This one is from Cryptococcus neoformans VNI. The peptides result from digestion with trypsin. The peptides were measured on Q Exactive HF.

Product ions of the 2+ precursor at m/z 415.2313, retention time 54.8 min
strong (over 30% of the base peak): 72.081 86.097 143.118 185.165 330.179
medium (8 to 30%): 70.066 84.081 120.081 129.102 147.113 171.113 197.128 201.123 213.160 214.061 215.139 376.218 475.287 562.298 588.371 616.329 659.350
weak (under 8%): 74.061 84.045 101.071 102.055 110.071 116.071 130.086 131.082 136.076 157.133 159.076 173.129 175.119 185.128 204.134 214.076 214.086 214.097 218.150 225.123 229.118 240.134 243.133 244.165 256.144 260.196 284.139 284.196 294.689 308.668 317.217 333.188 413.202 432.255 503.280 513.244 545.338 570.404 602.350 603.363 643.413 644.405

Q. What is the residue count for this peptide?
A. 8 residues.

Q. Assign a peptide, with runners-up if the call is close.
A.
#1 GLPWSAAK - confident, 98%

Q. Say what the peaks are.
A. 70.066 [P immonium], 84.081 [K-NH3 immonium], 86.097 [L/I immonium], 129.102 [y(1)-H2O], 130.086 [y(1)-NH3], 131.082 [int(SA-CO)], 143.118 [a(2)], 147.113 [y(1)], 159.076 [int(SA)], 171.113 [b(2)], 201.123 [y(2)-NH3], 218.150 [y(2)], 256.144 [int(PW-CO)], 284.139 [int(PW)], 330.179 [y(6)++], 376.218 [y(4)], 513.244 [int(PWSAA)], 562.298 [y(5)], 659.350 [y(6)]

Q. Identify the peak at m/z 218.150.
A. m/z 218.150 is y(2): the last 2 residues (AK), charge 1+.

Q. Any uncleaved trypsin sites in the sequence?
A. Zero missed sites.